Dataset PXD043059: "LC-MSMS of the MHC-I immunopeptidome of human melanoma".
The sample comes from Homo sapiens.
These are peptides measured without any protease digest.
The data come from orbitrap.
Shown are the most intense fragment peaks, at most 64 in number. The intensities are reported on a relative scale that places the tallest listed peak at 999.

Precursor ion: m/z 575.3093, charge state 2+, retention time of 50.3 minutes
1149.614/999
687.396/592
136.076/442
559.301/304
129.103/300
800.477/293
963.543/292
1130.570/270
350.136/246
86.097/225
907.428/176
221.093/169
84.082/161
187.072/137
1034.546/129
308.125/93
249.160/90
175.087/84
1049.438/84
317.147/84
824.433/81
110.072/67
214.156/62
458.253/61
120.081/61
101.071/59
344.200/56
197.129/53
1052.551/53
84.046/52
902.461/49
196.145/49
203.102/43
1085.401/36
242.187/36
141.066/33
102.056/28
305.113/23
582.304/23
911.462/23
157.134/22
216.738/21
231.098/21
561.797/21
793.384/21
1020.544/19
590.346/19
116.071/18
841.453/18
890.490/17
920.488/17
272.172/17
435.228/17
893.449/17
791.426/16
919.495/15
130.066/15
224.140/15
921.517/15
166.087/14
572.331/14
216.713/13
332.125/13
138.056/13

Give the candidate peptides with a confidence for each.
1. GEYIKTWRP - almost certain, 99%

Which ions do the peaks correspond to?
y1 at 116.071 | y2 at 272.172 | y3 at 458.253 | y4 at 559.301 | y5 at 687.396 | y5++ at 344.200 | y6 at 800.477 | y7 at 963.543 | b2 at 187.072 | b3 at 350.136 | b8 at 1034.546 | b3-H2O at 332.125 | p at 1149.614 | int. IK at 242.187 | int. KTWR at 572.331 | imm(E-H2O) at 84.046 | imm(K-NH3) at 84.082 | imm(L/I) at 86.097 | imm(E) at 102.056 | imm(Y) at 136.076